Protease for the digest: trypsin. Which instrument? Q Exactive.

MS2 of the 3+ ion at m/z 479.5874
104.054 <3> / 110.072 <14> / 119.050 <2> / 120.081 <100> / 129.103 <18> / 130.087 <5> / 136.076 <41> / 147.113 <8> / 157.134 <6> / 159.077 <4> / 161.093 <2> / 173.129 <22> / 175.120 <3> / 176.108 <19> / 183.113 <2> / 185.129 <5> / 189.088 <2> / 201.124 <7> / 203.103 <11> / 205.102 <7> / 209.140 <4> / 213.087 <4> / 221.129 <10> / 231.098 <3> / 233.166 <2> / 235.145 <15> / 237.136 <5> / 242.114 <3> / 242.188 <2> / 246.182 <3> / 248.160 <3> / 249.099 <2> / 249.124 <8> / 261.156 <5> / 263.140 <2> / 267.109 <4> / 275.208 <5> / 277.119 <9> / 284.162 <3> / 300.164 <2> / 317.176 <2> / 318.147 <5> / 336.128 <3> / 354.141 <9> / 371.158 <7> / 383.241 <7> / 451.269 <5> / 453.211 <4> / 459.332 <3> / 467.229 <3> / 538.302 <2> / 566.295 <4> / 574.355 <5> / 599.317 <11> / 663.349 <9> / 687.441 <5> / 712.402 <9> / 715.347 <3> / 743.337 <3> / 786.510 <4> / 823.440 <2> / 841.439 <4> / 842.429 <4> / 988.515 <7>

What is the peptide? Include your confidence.
FTSIFELSEHVK
Match confidence: 99%

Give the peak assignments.
| m/z | ion |
|---|---|
| 147.11 | y1 |
| 246.18 | y2 |
| 383.24 | y3 |
| 599.32 | y5 |
| 300.16 | y5(2+) |
| 712.40 | y6 |
| 841.44 | y7 |
| 988.52 | y8 |
| 249.12 | b2 |
| 129.10 | y1-H2O |
| 130.09 | y1-NH3 |
| 823.44 | y7-H2O |
| 318.15 | b3-H2O |
| 221.13 | a2 |
| 354.14 | SEH internal |
| 453.21 | SEHV internal |
| 467.23 | LSEH internal |
| 110.07 | Imm-H |
| 120.08 | Imm-F |
Likely co-fragmented peptide: YVSATEVIDALKK, 3+, precursor 479.61. Ions: b2 263.14, y2 275.21, y4 459.33, y5 574.36, y6 687.44, y7 786.51